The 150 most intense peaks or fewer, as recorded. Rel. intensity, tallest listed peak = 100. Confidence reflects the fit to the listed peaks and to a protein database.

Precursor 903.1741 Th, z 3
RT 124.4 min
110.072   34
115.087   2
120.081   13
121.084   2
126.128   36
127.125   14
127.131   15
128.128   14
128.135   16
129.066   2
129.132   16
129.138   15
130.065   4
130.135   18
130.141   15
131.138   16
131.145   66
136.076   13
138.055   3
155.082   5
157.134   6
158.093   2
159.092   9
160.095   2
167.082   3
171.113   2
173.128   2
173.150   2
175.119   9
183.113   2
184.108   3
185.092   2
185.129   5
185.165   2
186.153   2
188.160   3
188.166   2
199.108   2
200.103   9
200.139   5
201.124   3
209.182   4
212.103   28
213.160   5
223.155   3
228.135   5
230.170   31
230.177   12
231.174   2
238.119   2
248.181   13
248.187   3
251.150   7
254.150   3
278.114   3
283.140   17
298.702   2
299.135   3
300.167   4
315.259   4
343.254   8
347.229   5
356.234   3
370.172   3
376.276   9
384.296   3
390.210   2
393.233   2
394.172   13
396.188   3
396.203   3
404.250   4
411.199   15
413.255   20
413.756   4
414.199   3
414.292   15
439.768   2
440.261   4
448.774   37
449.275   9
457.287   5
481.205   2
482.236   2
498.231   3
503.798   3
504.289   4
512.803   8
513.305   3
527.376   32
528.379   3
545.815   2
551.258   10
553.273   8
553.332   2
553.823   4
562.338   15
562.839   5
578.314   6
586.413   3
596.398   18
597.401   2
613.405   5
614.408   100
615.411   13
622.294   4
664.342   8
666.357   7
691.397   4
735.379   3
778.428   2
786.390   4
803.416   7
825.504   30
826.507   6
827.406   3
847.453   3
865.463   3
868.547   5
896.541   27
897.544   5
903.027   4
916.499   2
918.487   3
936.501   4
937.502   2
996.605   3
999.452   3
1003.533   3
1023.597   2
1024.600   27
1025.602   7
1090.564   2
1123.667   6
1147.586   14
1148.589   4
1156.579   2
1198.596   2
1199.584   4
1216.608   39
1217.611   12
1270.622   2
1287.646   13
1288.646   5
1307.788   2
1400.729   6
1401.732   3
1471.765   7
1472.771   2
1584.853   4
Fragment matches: 175.12 [y1 +R], 390.21 [y3 +NT], 553.27 [y4 +Y], 666.36 [y5 +L], 803.42 [y6 +H], 916.50 [y7 +I], 1003.53 [y8 +S], 1090.56 [y9 +S], 1147.59 [y10 +G], 1216.61 [y11 +S(-18.01)], 1287.65 [y12 +A], 1400.73 [y13 +L], 1471.77 [y14 +A], 1584.85 [y15 +L], 343.25 [b1 +(+229.16)-L], 414.29 [b2 +A], 527.38 [b3 +L], 614.41 [b4 +S], 825.50 [b6 +PN], 896.54 [b7 +A], 1024.60 [b8 +Q], 1123.67 [b9 +V], 1307.79 [b11 +LA], 158.09 [y1-NH3], 786.39 [y6-NH3], 1198.60 [y11-H2O], 1199.58 [y11-NH3], 1270.62 [y12-NH3], 596.40 [b4-H2O], 315.26 [a1], 586.41 [a4], 868.55 [a7], 996.61 [a8], 157.13 [internal-AL-CO], 167.08 [internal-SP-H2O], 173.13 [internal-LS-CO], 183.11 [internal-LS-H2O], 184.11 [internal-PN-CO], 185.09 [internal-SP], 185.13 [internal-AL], 185.17 [internal-VL-CO], 200.10 [internal-AQ], 200.14 [internal-QV-CO], 201.12 [internal-LS], 212.10 [internal-PN], 213.16 [internal-VL], 223.16 [internal-IH-CO], 228.14 [internal-QV], 251.15 [internal-IH], 254.15 [internal-LAS(-18.01)], 278.11 [internal-YN], 283.14 [internal-PNA], 299.14 [internal-SPN], 370.17 [internal-SPNA], 411.20 [internal-PNAQ], 110.07 [Imm-H], 136.08 [Imm-Y], 230.17 [cleaved tag], 126.13 [reporter], 127.13 [reporter], 127.13 [reporter], 128.13 [reporter], 128.14 [reporter], 129.13 [reporter], 129.14 [reporter], 130.14 [reporter], 130.14 [reporter], 131.14 [reporter], 131.15 [reporter], 231.17 [cleaved tag+i], 528.38 [b3+i], 597.40 [b4-H2O+i], 615.41 [b4+i], 826.51 [b6+i], 897.54 [b7+i], 1025.60 [b8+i], 1148.59 [y10+i], 1217.61 [y11+i], 1288.65 [y12+i], 1401.73 [y13+i], 1472.77 [y14+i]
Hits:
1. (+229.16)-LALSPNAQVLALAS(-18.01)GSSIHLYNTR | 90%
Calculated monoisotopic mass: 2706.5020 Da | Explained intensity: 73% | Backbone bonds with an ion: 21 of 23 | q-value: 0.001 | Protein match: Transducin beta-like protein 2 (TBL2, Q9Y4P3) | Protein's organism: Homo sapiens

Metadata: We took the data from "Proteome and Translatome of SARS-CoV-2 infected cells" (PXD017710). The sample material stems from Homo sapiens. Conditions of this sample: run type: fraction series; material: cells; fraction: 8. Enzyme used for proteolysis: trypsin. Recorded with HCD fragmentation (instrument: Q Exactive HF).